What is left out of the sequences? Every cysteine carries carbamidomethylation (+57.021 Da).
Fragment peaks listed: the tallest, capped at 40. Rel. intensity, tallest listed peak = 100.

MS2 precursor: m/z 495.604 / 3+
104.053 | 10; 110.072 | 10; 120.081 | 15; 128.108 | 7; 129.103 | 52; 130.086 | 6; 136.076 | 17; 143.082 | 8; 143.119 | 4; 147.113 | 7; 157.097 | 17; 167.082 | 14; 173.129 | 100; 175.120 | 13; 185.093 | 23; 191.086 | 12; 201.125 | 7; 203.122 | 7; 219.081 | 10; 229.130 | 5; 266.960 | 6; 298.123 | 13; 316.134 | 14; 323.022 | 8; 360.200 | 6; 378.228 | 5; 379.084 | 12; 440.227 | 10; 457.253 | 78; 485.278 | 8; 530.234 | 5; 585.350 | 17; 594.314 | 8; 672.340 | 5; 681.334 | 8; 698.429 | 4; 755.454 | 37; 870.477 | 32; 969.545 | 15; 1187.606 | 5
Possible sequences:
1. SIPSMVDGLKPGQR [99%]
Formula: C63H109N19O20S
Theoretical neutral mass: 1483.7817 Da
Explained intensity: 72%
Backbone bonds with an ion: 10 of 13
Species: Homo sapiens
Measured neutral mass: 1483.790 Da
Order taken from the database: S1-I2, S4-M5, G12-Q13
Fragment matches: 173.13 a2 | 457.25 y4 | 755.45 y7 | 870.48 y8 | 185.09 internal PS | 157.10 internal PS-CO | 585.35 y5 | 969.55 y9 | 167.08 internal PS-H2O | 316.13 internal PSM | 175.12 y1 | 298.12 internal PSM-H2O | 191.09 internal SM-CO | 440.23 y4-NH3 | 104.05 immonium M | 219.08 internal SM | 594.31 y11++ | 485.28 y9++ | 201.13 b2 | 360.20 y3 | 1187.61 y11 | 378.23 y7++ | 229.13 y4++ | 698.43 y6

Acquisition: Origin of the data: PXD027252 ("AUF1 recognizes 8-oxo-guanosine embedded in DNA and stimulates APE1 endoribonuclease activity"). The sample was obtained from Homo sapiens. Digestion was done with trypsin. The instrument in this experiment was Q Exactive; ions were fragmented by HCD.